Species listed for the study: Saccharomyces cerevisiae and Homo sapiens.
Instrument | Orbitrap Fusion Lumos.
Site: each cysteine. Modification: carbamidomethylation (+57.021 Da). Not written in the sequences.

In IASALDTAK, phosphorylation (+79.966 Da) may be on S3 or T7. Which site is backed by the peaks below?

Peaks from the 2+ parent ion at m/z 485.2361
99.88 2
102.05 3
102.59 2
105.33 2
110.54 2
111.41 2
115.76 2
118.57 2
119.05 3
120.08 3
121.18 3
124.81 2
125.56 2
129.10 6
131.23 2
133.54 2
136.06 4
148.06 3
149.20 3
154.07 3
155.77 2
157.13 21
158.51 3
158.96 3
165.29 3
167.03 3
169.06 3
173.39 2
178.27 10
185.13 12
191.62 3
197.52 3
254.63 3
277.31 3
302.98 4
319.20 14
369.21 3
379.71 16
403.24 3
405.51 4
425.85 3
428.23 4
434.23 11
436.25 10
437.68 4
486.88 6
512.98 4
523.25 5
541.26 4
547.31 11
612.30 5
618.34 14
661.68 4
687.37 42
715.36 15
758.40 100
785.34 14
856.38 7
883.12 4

The site turns out to be S3: IAS(+79.97)ALDTAK. ion(s): y3 at 319.20, y5 at 547.31 and y6 at 618.34 | fits: S3 | does not fit: T7.

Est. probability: 0.99
Fragment assignments:
319.20  y3
434.23  y4
547.31  y5
618.34  y6
785.34  y7
856.38  y8
185.13  b2
129.10  y1-H2O
687.37  y7-H3PO4
758.40  y8-H3PO4
379.71  y8-H3PO4++
157.13  a2
436.25  prec-H3PO4++